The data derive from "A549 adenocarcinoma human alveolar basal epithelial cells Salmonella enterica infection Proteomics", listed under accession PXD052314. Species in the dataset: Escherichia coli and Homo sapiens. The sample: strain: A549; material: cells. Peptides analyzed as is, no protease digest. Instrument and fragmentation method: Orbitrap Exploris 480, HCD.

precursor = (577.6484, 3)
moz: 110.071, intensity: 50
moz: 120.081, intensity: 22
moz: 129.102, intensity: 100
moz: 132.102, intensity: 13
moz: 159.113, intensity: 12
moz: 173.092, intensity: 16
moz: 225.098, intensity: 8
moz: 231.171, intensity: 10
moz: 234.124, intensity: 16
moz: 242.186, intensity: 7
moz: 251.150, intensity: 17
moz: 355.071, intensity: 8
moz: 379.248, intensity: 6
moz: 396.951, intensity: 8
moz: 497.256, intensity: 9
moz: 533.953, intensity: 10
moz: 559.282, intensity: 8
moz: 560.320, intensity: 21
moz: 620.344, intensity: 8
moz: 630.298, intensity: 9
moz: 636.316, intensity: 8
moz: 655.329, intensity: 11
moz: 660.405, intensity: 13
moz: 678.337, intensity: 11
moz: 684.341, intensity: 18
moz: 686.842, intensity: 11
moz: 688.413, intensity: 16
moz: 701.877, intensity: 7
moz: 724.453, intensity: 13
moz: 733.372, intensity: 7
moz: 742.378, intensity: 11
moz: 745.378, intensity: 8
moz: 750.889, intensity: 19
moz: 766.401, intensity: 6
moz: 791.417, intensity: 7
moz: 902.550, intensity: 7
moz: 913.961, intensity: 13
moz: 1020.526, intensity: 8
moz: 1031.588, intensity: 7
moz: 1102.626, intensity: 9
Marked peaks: 132.102: y1, 231.171: y2, 745.378: y13++, 497.256: y13+++, 242.186: b2, 379.248: b3, 1020.526: b9, 636.316: b11++, 686.842: b12++, 750.889: b13++, 742.378: b13-NH3++, 791.417: b14-H2O++, 110.071: Imm-H
Sequences that fit:
1. KLHLNQNGDHNTKVL, very high
Elemental formula: C74H123N25O23; Error: +0.6 ppm; Bond coverage: 7 of 14; From protein: COMM domain-containing protein 2 (COMMD2, Q86X83); Organism: Homo sapiens; Measured neutral mass: 1729.923 Da